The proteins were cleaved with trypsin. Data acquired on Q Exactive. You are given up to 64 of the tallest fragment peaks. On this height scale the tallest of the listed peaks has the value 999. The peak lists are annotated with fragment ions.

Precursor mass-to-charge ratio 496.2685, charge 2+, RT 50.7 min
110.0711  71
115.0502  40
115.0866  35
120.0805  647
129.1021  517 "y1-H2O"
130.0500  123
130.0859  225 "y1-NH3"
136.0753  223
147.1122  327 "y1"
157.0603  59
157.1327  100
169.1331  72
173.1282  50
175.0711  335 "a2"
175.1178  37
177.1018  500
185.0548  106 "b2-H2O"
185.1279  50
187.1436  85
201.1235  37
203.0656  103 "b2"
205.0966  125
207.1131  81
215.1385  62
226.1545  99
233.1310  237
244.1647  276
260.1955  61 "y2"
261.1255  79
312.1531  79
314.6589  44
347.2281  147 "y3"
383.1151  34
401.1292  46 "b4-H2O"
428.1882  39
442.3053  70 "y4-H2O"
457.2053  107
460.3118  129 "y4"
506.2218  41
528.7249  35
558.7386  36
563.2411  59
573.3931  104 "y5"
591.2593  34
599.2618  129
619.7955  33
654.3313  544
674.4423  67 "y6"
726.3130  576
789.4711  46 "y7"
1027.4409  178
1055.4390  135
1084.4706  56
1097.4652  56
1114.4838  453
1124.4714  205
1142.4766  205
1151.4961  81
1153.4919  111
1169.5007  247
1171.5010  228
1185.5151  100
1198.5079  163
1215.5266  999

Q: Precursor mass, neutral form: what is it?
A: Multiplying (m/z − 1.00728) by 2 gives a neutral mass of 990.522 Da.

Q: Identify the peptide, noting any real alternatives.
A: DSDTILSIK
Estimated probability: 0.99

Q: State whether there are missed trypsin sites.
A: The peptide contains none.

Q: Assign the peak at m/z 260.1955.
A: The m/z 260.1955 peak is y2, meaning the last 2 residues (IK), charge 1+.

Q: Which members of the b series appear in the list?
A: b2.

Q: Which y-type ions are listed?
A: y1, y2, y3, y4, y5, y6 and y7.